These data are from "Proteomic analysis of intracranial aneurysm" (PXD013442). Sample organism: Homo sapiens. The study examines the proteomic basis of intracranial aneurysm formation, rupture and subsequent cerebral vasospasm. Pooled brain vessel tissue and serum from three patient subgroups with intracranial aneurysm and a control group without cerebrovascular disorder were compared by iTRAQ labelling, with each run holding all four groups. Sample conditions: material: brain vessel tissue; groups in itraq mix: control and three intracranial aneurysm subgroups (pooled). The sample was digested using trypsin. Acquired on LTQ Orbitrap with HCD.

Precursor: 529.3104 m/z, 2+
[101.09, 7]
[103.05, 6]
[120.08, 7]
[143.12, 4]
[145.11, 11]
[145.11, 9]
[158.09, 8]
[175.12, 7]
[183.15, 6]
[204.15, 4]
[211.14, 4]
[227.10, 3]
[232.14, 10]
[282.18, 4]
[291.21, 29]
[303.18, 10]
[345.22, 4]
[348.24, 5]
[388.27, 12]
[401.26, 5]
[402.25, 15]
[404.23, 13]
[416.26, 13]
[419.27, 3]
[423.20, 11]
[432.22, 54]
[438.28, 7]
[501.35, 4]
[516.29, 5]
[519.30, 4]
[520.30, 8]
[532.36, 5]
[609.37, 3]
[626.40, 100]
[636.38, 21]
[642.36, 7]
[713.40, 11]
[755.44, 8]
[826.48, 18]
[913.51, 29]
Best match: (+144.10)-SAEPLALGR - 99%
PTMs: an iTRAQ 4-plex tag on the N-terminus
Elemental formula: C43[13C]3H80N13[15N]O14
Explained intensity: 60%
Cleavages seen: 7 of 8
Protein match: Basement membrane-specific heparan sulfate proteoglycan core protein (HSPG2, P98160)
Position in protein: 4004-4012
Taxon: Homo sapiens
Measured neutral mass: 1056.606 Da
Residues the ladder does not order: P4-L5
Assignments: y1 (175.12), y3 (345.22), y4 (416.26), y6 (626.40), y7 (755.44), b1 (232.14), b2 (303.18), b3 (432.22), b5 (642.36), b6 (713.40), b7 (826.48), y1-NH3 (158.09), y6-NH3 (609.37), a1 (204.15), a3 (404.23), precursor-H2O^2 (520.30), internal-PL-CO (183.15), internal-PL (211.14), internal-EP (227.10), internal-PLA (282.18)